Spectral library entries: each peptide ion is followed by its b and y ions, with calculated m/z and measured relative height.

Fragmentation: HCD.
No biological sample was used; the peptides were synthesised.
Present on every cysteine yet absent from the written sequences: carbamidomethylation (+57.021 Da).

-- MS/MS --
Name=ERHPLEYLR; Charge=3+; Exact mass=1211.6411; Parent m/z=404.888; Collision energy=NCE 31
m/z	Int.	ion
175.119	23	y1+
212.109	10	b3++
260.635	5	b4++
286.151	58	b2+
288.203	8	y2+
317.177	3	b5++
381.698	5	b6++
395.727	15	y6++
423.210	87	b3+
451.266	38	y3+
520.263	2	b4+
580.309	100	y4+
633.347	2	b5+
693.393	56	y5+
762.389	3	b6+
790.446	12	y6+

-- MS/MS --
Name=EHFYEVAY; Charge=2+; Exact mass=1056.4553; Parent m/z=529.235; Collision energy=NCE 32
m/z	Int.	ion
182.081	100	y1+
253.118	29	y2+
267.109	22	b2+
353.645	2	b5++
414.177	29	b3+
577.241	18	b4+
706.283	61	b5+
805.352	32	b6+
876.389	13	b7+

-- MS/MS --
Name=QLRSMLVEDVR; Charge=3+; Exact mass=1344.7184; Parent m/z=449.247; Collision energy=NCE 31
m/z	Int.	ion
175.119	46	y1+
274.187	100	y2+
308.665	4	b5++
309.166	4	y5++
365.207	5	b6++
389.214	16	y3+
485.283	5	b4+
518.257	59	y4+
552.795	4	y9++
609.337	5	y10++
616.324	28	b5+
617.325	48	y5+
729.408	31	b6+
730.409	19	y6+
828.476	4	b7+

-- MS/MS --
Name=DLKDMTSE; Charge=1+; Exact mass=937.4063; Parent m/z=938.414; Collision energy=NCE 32
m/z	Int.	ion
148.060	1	y1+
229.118	8	b2+
235.092	7	y2+
336.140	5	y3+
357.213	19	b3+
472.240	100	b4+
603.281	36	b5+
704.328	20	b6+
710.303	29	y6+
791.360	7	b7+
823.387	5	y7+

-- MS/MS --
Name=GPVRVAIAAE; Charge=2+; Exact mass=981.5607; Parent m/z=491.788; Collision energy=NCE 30
m/z	Int.	ion
148.060	93	y1+
155.081	2	b2+
219.098	67	y2+
290.135	11	y3+
290.682	3	b6++
347.224	5	b7++
382.742	9	b8++
403.219	2	y4+
410.251	5	b4+
509.319	3	b5+
580.357	23	b6+
693.441	52	b7+
729.425	2	y7+
764.478	100	b8+
828.494	2	y8+
835.515	60	b9+

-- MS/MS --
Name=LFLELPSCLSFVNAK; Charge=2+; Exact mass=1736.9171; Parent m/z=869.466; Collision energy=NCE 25
m/z	Int.	ion
261.160	15	b2+
332.193	3	y3+
374.244	8	b3+
503.286	26	b4+
561.784	10	y10++
578.330	1	y5+
616.370	16	b5+
618.326	8	y11++
665.362	3	y6+
739.390	3	y13++
778.446	1	y7+
938.476	5	y8+
1025.508	5	y9+
1122.561	100	y10+
1235.645	13	y11+
1364.688	9	y12+
1477.772	4	y13+

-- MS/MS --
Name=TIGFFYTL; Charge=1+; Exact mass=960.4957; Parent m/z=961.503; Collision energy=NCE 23
m/z	Int.	ion
233.150	16	y2+
272.160	21	b3+
396.213	23	y3+
419.229	45	b4+
543.281	41	y4+
566.297	79	b5+
729.361	100	b6+
747.371	47	y6+
830.408	42	b7+

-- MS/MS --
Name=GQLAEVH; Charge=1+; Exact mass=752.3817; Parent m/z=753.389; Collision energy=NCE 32
m/z	Int.	ion
156.077	100	y1+
186.087	49	b2+
255.145	74	y2+
299.171	46	b3+
370.208	27	b4+
384.188	21	y3+
455.225	25	y4+
499.251	32	b5+
568.309	15	y5+
598.320	14	b6+

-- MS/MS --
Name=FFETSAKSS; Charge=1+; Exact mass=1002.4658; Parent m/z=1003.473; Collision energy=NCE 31
m/z	Int.	ion
295.144	98	b2+
321.177	81	y3+
392.214	42	y4+
424.187	100	b3+
479.246	46	y5+
525.234	51	b4+
580.294	37	y6+
683.304	26	b6+
709.336	30	y7+
898.430	95	b8+

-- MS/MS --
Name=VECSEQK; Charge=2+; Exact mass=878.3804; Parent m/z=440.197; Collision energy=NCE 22
m/z	Int.	ion
147.113	3	y1+
229.118	44	b2+
275.171	5	y2+
326.142	5	y5++
389.149	5	b3+
390.663	6	y6++
404.214	1	y3+
491.246	12	y4+
605.224	1	b5+
651.277	100	y5+
780.319	40	y6+

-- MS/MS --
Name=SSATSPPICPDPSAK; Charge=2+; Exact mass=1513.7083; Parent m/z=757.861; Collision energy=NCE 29
m/z	Int.	ion
147.113	2	y1+
175.071	4	b2+
218.150	2	y2+
246.108	4	b3+
347.156	8	b4+
402.235	39	y4+
434.188	6	b5+
492.745	4	y9++
541.271	87	y10++
584.787	8	y11++
614.314	13	y6+
741.378	2	b8+
774.345	11	y7+
887.429	2	y8+
901.408	2	b9+
984.482	25	y9+
1081.535	100	y10+
1168.567	16	y11+
1269.614	4	y12+